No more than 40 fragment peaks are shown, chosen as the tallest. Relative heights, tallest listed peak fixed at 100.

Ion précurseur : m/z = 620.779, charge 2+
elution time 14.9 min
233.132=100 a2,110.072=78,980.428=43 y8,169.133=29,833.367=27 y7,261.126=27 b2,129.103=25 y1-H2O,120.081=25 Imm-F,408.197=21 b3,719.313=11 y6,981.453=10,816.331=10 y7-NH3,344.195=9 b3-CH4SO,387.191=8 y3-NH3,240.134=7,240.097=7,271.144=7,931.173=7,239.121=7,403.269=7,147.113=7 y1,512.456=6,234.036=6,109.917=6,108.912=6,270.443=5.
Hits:
1) M[+15.9949]LFNGEEQEK [90%]
Molecular formula: C52H81N13O20S
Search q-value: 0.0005
Measured neutral mass: 1239.543 Da
Order not fixed by the main ion series: M1-L2, G5-E9

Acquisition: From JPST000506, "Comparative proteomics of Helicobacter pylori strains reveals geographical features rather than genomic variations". Recorded for this sample: organism: Helicobacter pylori. Digestion: trypsin.